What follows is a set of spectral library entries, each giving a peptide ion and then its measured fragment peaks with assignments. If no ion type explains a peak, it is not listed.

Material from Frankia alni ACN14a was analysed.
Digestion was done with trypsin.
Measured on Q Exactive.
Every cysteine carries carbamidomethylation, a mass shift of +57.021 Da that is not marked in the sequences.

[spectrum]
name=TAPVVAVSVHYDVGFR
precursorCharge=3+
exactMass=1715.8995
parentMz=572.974
120.081 (9.6) "imm F"
136.076 (16.8) "imm Y"
141.103 (3.4) "int AP-CO"
143.118 (8.8) "int VA-CO"
145.097 (49.2) "a2"
155.082 (5.0) "b2-H2O"
158.093 (3.6) "y1-NH3"
169.098 (5.1) "int AP"
169.134 (100.0) "int PV-CO"
171.113 (15.0) "int VA"
171.149 (5.1) "int VV-CO"
173.092 (23.4) "b2"
175.119 (28.2) "y1"
187.108 (4.7) "int VS"
197.129 (60.3) "int PV"
199.144 (5.4) "int VV"
240.134 (5.0) "int AVS-H2O"
258.145 (8.2) "int AVS"
268.165 (5.3) "int APV"
270.149 (2.1) "b3"
270.182 (9.5) "int VVA"
296.197 (14.2) "int PVV"
357.213 (6.0) "int VAVS"
367.235 (15.7) "int APVV"
379.210 (5.3) "y3"
447.217 (32.5) "y7^2"
466.300 (2.0) "int PVVAV"
478.278 (31.0) "y4"
496.751 (6.7) "y8^2"
515.613 (12.1) "y14^3"
540.269 (23.1) "y9^2"
589.803 (14.2) "y10^2"
593.305 (15.7) "y5"
625.319 (32.1) "y11^2"
674.855 (55.9) "y12^2"
724.391 (12.2) "y13^2"
756.369 (39.6) "y6"
772.915 (4.2) "y14^2"
773.422 (5.0) "y14^2 M+1"
893.427 (44.3) "y7"
992.500 (10.5) "y8"
1079.530 (36.2) "y9"
1178.604 (10.7) "y10"
1249.634 (10.4) "y11"
1348.703 (4.2) "y12"
Conf.: very strong